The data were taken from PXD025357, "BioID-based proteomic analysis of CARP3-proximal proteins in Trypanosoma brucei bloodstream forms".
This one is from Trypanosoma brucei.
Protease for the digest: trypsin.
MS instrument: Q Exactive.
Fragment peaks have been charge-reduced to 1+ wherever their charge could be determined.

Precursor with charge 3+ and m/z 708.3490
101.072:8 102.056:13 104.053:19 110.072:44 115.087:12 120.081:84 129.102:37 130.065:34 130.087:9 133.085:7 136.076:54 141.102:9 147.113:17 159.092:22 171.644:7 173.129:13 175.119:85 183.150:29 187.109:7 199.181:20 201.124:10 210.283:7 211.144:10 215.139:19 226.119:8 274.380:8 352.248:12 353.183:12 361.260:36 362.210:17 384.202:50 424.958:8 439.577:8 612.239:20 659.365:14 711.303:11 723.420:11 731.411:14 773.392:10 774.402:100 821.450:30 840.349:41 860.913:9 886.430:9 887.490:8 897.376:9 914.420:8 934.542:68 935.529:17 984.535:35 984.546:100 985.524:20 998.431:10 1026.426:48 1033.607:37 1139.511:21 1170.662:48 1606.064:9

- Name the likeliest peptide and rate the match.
  (pyro)-QEFSHVEWLPIDEIIER [good, 90%]

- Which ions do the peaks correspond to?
  774.402 y6; 175.119 y1; 120.081 immonium F; 1026.426 b8; 110.072 immonium H; 840.349 b7; 984.535 y8; 159.092 immonium W; 1139.511 b9; 612.239 b5; 659.365 y5; 102.056 immonium E; 711.303 b6; 998.431 a8; 887.490 y7; 101.072 immonium Q

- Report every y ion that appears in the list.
  y1, y5, y6, y7 and y8.